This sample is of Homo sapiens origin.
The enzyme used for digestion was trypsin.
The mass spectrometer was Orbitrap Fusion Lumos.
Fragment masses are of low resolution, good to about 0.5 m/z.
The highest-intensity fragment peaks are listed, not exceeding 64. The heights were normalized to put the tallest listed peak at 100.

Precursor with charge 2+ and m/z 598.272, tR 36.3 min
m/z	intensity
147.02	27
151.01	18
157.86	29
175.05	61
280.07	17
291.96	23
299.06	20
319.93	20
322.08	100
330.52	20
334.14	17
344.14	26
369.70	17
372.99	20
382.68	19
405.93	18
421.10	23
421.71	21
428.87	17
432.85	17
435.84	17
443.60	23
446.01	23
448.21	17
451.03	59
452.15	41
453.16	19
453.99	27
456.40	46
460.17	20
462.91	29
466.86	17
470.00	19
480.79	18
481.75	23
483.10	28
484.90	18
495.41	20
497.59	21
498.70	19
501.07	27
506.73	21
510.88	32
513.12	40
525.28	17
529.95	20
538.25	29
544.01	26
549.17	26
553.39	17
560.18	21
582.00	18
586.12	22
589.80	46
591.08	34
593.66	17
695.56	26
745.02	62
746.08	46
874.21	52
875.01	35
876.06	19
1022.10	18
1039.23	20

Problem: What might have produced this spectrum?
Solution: RQSEEDEFR
Estimated confidence: very high

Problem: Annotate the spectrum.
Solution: y1 +R (175.05), y2 +F (322.08), y3 +E (451.03), y7 2+ (456.40), y8 +Q (1039.23), b4 (501.07), b6 +ED (745.02), b7 +E (874.21), b4-H2O (483.10), a3 (344.14)